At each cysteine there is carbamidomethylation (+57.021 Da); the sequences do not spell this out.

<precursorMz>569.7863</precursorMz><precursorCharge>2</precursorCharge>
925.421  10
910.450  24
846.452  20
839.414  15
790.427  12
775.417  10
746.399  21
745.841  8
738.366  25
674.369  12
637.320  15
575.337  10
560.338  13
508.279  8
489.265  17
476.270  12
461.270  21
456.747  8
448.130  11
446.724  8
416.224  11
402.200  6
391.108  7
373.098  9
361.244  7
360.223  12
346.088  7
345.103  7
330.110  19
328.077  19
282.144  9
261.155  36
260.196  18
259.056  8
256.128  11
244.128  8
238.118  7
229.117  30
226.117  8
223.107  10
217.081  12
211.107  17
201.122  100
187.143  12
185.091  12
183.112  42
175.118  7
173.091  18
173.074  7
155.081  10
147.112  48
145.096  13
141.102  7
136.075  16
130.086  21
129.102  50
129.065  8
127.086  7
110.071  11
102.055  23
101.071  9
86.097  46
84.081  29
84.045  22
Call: EVATTEM(ox)TLK
Conf.: 0.99
Other contenders: n/a
Modifications: oxidation on M7; Formula: C47H83N11O19S; Calculated monoisotopic mass: 1137.5587 Da; Precursor mass error: -0.6 ppm; Explained intensity: 52%; Bond coverage: 8 of 9; Organism: Sparus aurata; Neutral mass: 1137.558 Da
Identified fragments:
* 84.045 = E-H2O immonium
* 84.081 = K-NH3 immonium
* 86.097 = L/I immonium
* 102.055 = a1
* 129.102 = y1-H2O
* 130.086 = y1-NH3
* 147.112 = y1
* 201.122 = a2
* 211.107 = b2-H2O
* 229.117 = b2
* 260.196 = y2
* 282.144 = b3-H2O
* 361.244 = y3
* 446.724 = y8-H2O^2
* 508.279 = y4
* 637.320 = y5
* 674.369 = y6-CH4SO
* 738.366 = y6
* 775.417 = y7-CH4SO
* 839.414 = y7
* 846.452 = y8-CH4SO
* 910.450 = y8

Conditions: Source species: Sparus aurata. Experimental condition: material: skin mucus; treatment: hypoxia. Protease for the digest: trypsin. Source instrument: Q Exactive.